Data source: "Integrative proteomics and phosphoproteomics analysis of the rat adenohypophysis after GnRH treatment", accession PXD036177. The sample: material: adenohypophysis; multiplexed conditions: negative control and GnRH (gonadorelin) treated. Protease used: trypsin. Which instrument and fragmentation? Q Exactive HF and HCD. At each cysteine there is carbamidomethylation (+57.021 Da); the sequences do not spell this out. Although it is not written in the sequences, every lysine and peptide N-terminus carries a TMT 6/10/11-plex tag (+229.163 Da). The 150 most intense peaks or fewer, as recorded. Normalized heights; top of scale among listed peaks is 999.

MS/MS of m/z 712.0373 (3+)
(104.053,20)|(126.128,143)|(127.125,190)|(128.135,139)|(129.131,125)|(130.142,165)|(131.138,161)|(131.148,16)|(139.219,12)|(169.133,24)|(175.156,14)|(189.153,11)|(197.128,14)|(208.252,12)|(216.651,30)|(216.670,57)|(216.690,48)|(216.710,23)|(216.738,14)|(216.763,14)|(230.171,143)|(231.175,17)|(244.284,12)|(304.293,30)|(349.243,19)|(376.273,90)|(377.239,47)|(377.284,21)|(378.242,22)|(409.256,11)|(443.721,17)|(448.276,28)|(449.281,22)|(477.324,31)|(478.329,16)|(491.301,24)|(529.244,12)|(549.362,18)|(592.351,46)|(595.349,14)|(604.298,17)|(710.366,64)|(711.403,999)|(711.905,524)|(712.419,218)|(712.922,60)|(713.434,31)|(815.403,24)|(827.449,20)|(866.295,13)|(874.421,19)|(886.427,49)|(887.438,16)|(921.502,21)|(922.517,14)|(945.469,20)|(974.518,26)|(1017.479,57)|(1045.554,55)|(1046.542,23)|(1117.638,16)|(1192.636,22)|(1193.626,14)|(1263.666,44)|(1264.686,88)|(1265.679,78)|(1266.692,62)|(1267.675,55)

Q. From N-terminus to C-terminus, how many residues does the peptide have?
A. It contains 15 residues.

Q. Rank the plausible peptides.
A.
1. QDMPNAMPVSELTDK | 0.99

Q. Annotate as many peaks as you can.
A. reporter = 127.125, reporter = 130.142, reporter = 131.138, whole tag = 230.171, reporter = 126.128, reporter = 128.135, reporter = 129.131, y1 = 376.273, b7 = 1017.479, b6 = 886.427, y3 = 592.351, b5 = 815.403, y2 = 491.301, y6 = 921.502, imm(M) = 104.053, b3 = 604.298, whole tag iso1 = 231.175, reporter = 131.148, y8 = 1117.638, b6 iso1 = 887.438

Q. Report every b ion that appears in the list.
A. b3, b5, b6 and b7.

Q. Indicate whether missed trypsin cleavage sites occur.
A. No, none.

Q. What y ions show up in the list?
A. y1, y2, y3, y6 and y8.